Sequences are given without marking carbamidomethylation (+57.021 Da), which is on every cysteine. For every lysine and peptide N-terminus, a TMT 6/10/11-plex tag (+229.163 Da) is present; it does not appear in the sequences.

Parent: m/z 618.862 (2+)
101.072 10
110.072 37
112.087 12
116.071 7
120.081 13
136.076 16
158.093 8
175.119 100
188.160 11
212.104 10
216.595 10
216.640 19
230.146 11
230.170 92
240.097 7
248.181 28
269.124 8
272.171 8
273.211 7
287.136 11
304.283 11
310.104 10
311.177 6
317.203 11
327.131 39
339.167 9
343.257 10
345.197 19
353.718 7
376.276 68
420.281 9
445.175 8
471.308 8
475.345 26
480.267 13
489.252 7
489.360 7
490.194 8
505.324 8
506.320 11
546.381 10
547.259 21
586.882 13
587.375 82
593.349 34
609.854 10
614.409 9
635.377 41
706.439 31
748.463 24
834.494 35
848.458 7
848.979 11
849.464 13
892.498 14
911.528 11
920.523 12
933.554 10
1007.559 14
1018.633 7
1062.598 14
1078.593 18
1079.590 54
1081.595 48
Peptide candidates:
1) SYLIQVER	99%
Formula: C53[13C]4H94N13[15N]O16 | Explained intensity: 33% | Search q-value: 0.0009 | Measured neutral mass: 1235.709 Da
What each peak is:
m/z 175.119: y1
m/z 230.170: whole tag
m/z 834.494: b5
m/z 593.349: b3
m/z 706.439: b4
m/z 136.076: imm. Y
m/z 1062.598: b7
m/z 480.267: b2
m/z 920.523: y7
m/z 112.087: imm. R-NH3
m/z 317.203: b1
m/z 287.136: y2-NH3
m/z 609.854: prec-H2O²⁺
m/z 101.072: imm. Q
m/z 933.554: b6
m/z 158.093: y1-NH3

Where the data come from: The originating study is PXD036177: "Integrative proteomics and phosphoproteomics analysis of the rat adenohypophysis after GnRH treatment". Sample source (organism): Rattus norvegicus. The protease used was trypsin. Instrument: Q Exactive HF; fragmentation: HCD.